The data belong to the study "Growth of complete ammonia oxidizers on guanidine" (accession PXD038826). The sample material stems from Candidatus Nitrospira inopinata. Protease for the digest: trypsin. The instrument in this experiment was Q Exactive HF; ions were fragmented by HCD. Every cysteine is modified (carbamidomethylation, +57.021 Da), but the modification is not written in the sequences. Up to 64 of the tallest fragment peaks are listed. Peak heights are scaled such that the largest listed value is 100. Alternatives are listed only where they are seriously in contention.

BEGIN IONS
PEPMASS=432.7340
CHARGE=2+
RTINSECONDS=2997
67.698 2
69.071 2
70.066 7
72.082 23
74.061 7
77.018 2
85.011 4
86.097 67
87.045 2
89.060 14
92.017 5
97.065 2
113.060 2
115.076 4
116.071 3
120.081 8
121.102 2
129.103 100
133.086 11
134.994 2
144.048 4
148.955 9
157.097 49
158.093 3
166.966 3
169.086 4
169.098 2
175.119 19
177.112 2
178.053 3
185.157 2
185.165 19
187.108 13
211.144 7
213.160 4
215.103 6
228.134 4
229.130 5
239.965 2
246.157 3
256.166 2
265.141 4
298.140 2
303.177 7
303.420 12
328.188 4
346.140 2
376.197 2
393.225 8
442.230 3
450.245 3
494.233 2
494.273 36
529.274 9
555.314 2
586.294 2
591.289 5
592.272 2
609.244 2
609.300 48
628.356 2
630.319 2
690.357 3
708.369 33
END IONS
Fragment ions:
y(1): 175.119
y(2): 246.157
y(3): 393.225
y(4): 494.273
y(5): 609.300
y(6): 708.369
b(1): 157.097
b(2): 256.166
y(1)-NH3: 158.093
y(2)-NH3: 229.130
y(3)-NH3: 376.197
y(5)-H2O: 591.289
y(5)-NH3: 592.272
a(1): 129.103
int(VD-CO): 187.108
int(VD): 215.103
imm(V): 72.082
imm(T): 74.061
imm(L/I): 86.097
imm(F): 120.081
Candidates, best first:
1. (carb)-IVDTFAR (confidence 0.90)
Formula: C38H61N11O12 | Calculated monoisotopic mass: 863.4501 Da | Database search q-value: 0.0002 | Source protein: GTP cyclohydrolase 1 (folE, A0A0S4KRI1) | Position in protein: 129-135 | Taxon: Candidatus Nitrospira | Precursor neutral mass: 863.453 Da | Order taken from the database: none